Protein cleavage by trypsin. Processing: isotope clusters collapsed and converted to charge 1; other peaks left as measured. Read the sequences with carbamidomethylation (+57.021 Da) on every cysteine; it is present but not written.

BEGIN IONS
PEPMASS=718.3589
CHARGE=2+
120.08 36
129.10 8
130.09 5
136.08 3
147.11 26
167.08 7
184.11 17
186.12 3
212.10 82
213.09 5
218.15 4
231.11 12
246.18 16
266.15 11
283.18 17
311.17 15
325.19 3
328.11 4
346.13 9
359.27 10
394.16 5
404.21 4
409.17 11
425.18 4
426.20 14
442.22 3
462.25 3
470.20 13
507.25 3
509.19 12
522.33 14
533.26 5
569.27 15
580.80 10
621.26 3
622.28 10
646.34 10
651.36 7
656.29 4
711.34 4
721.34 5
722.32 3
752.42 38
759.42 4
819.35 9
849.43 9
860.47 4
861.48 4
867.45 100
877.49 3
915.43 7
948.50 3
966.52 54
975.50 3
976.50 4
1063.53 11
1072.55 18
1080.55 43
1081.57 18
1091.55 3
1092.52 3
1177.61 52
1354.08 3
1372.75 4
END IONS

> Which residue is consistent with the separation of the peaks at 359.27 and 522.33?
Peak-to-peak difference 163.06; matches tyrosine (Y), residue mass 163.06.

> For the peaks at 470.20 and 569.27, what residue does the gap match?
Between the peaks lies a gap of 99.07, matching valine (V), for which the residue mass is 99.07.

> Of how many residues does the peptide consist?
Length: 12 residues.

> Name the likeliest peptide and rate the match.
[Gln->pyro-Glu]-QFPNVDTEYLVK (confidence 99%)

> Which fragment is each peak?
147.11 [y1], 246.18 [y2], 359.27 [y3], 522.33 [y4], 752.42 [y6], 867.45 [y7], 966.52 [y8], 1080.55 [y9], 1177.61 [y10], 470.20 [b4], 569.27 [b5], 129.10 [y1-H2O], 130.09 [y1-NH3], 849.43 [y7-H2O], 948.50 [y8-H2O], 1063.53 [y9-NH3], 580.80 [y10-NH3²⁺], 231.11 [a2], 184.11 [internal PN-CO], 212.10 [internal PN], 311.17 [internal PNV], 328.11 [internal DTE-H2O], 346.13 [internal DTE], 394.16 [internal TEY], 426.20 [internal PNVD], 507.25 [internal TEYL], 509.19 [internal DTEY], 656.29 [internal PNVDTE], 120.08 [imm(F)], 136.08 [imm(Y)]

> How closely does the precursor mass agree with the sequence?
Expected m/z 718.3588; deviation +0.1 ppm.